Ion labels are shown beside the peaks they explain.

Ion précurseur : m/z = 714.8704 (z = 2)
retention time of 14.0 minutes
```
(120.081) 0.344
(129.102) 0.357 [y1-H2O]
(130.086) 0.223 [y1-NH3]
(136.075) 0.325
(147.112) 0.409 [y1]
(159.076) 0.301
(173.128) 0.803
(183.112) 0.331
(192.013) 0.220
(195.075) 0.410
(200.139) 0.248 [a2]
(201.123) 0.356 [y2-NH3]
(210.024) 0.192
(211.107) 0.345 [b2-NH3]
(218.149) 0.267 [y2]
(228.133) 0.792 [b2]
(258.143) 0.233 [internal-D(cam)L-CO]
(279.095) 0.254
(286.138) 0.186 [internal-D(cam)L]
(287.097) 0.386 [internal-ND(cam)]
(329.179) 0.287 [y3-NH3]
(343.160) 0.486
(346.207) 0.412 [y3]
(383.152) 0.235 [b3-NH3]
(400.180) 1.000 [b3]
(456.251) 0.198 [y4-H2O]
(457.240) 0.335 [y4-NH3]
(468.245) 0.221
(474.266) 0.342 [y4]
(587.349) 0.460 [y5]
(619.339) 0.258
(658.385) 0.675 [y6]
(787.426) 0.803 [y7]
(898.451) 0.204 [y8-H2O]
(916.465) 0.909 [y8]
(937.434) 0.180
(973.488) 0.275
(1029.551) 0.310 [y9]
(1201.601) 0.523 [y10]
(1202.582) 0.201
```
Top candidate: LND(cam)LEEALQQAK 75%

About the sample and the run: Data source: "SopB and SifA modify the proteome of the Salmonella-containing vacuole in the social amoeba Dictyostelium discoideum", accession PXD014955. Species listed for the study: Dictyostelium discoideum and Salmonella enterica subsp. enterica serovar Typhimurium str. 14028S. Vacuole-enriched fractions run on NuPAGE 4-12% gel, each lane cut into 10 slices, reduced, alkylated, in-gel trypsin digestion, C18 desalting; nano-LC (EASY-nLC 1000, 15 cm C18, 30 min gradient) on Q Exactive Plus, DDA top-10 HCD. The sample: fraction: gel slice 5. Digestion enzyme: trypsin. Acquired with HCD fragmentation.